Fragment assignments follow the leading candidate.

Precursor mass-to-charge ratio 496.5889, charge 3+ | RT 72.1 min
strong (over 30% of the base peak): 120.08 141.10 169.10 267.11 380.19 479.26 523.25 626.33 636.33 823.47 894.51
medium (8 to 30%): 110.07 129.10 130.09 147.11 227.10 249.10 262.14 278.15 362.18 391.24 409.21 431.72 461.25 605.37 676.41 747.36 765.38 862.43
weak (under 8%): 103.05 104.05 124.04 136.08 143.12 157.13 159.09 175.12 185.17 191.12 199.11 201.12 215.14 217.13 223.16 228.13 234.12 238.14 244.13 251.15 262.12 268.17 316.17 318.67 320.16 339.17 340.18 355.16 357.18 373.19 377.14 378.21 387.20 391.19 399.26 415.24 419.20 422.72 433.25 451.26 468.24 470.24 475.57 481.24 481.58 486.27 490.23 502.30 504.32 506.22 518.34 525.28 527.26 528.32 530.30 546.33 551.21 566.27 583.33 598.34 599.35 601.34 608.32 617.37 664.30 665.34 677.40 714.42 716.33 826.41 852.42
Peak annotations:
y1 147.11
y2 262.14
y3 409.21
y4 523.25
y5 636.33
y5^2 318.67
y6 765.38
y7 862.43
y7^2 431.72
b2 267.11
b3 380.19
b4 479.26
b5 626.33
b7 852.42
y1-H2O 129.10
y1-NH3 130.09
y2-H2O 244.13
y3-H2O 391.19
y4-NH3 506.22
y6-H2O 747.36
y7-H2O^2 422.72
b2-H2O 249.10
b3-H2O 362.18
b4-H2O 461.25
b5-H2O 608.32
a4 451.26
a5 598.34
internal-PE-CO 199.11
internal-HI-CO 223.16
internal-PE 227.10
internal-IN 228.13
internal-NF-CO 234.12
internal-HI 251.15
internal-NF 262.12
internal-EIN-H2O 339.17
internal-PEI 340.18
internal-EIN 357.18
internal-NFD 377.14
internal-PEINFD 716.33
immonium H 110.07
immonium F 120.08
Proposed peptide: EHIVFPEINFDK, 0.99
Calculated mass: 1486.7456 Da
Share of listed intensity explained: 59%
Bonds covered: 10 of 11
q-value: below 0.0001
From protein: Large ribosomal subunit protein uL5 (rplE, A1B039)
Residues: 141-152
Stretches of unproven order: E1-H2

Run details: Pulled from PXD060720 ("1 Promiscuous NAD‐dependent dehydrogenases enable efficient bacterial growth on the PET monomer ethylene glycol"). Species of origin: Paracoccus denitrificans SD1. Sample conditions: material: cells. Digestion enzyme: trypsin. For these measurements the instrument was Orbitrap Exploris 480 and fragmentation was done by HCD.